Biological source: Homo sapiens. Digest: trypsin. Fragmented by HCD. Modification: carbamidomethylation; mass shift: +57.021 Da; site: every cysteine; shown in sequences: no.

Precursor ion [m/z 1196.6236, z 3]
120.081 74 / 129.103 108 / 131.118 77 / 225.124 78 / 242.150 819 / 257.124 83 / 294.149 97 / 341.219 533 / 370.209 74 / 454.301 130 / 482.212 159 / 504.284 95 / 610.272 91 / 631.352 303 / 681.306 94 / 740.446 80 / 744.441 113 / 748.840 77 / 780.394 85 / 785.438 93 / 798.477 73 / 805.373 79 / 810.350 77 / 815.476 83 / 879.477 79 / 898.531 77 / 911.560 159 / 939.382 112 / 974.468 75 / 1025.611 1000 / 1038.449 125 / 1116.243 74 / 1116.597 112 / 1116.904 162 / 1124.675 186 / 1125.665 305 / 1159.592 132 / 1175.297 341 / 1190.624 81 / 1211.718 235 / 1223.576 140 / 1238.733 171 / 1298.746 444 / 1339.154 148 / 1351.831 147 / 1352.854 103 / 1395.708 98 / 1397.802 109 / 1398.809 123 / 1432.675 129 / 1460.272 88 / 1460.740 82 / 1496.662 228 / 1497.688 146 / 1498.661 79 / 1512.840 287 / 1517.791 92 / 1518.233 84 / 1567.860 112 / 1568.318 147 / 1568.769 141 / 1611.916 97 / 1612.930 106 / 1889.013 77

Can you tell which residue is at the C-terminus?
Lysine, symbol K.

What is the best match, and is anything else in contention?
IQVLTDKIDVLLQQIEELGSEGKVEEAQGMM[Oxidation]K
Conf.: 0.90
Runners-up: IQVLTDKIDVLLQQIEELGSEGKVEEAQGM[Oxidation]MK (0.05)
The fragments leave the site open.

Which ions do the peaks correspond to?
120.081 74 n/a / 129.103 108 y1-H2O / 131.118 77 n/a / 225.124 78 b2-NH3 / 242.150 819 b2 / 257.124 83 int(QQ) / 294.149 97 y2 / 341.219 533 b3 / 370.209 74 int(LQQ) / 454.301 130 b4 / 482.212 159 y4 / 504.284 95 n/a / 610.272 91 y5 / 631.352 303 n/a / 681.306 94 y6 / 740.446 80 b13²⁺ / 744.441 113 n/a / 748.840 77 y14²⁺ / 780.394 85 n/a / 785.438 93 n/a / 798.477 73 b7 / 805.373 79 y15²⁺ / 810.350 77 y7 / 815.476 83 n/a / 879.477 79 n/a / 898.531 77 n/a / 911.560 159 b8 / 939.382 112 y8 / 974.468 75 y9-CH4SO / 1025.611 1000 n/a / 1038.449 125 y9 / 1116.243 74 y30³⁺ / 1116.597 112 n/a / 1116.904 162 n/a / 1124.675 186 n/a / 1125.665 305 b10 / 1159.592 132 n/a / 1175.297 341 precursor-CH4SO³⁺ / 1190.624 81 precursor-H2O³⁺ / 1211.718 235 n/a / 1223.576 140 y11 / 1238.733 171 b11 / 1298.746 444 n/a / 1339.154 148 y24²⁺ / 1351.831 147 b12 / 1352.854 103 n/a / 1395.708 98 y25²⁺ / 1397.802 109 n/a / 1398.809 123 n/a / 1432.675 129 y14-CH4SO / 1460.272 88 n/a / 1460.740 82 n/a / 1496.662 228 y14 / 1497.688 146 n/a / 1498.661 79 n/a / 1512.840 287 n/a / 1517.791 92 n/a / 1518.233 84 n/a / 1567.860 112 n/a / 1568.318 147 n/a / 1568.769 141 n/a / 1611.916 97 n/a / 1612.930 106 n/a / 1889.013 77 n/a